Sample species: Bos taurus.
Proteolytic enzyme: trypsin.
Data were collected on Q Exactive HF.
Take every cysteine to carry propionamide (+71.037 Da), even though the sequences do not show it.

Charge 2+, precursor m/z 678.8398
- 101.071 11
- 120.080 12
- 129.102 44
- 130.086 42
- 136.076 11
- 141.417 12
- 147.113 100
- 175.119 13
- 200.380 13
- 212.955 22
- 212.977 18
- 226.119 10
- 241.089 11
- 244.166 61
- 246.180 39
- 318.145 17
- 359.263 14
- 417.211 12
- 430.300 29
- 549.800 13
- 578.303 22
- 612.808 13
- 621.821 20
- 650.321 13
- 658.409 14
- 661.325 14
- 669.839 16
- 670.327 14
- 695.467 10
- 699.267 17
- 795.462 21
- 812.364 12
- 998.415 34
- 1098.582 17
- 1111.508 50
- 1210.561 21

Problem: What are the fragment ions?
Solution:
129.102,y1-18
130.086,y1-17
147.113,y1
241.089,b4-18
246.180,y2
359.263,y3
430.300,y4
549.800,y10^2
578.303,y11^2
612.808,y12-18^2
621.821,y12^2
650.321,y13^2
658.409,y6
669.839,prec-18^2
670.327,prec-17^2
699.267,b8
795.462,y7
812.364,b9
998.415,b11
1098.582,y10
1111.508,b12
1210.561,b13

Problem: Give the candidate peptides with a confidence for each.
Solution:
- GGSGSSEHLDALVK [0.99]

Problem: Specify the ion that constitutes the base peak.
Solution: m/z 147.113 is y1: the last residue (K), charge 1+.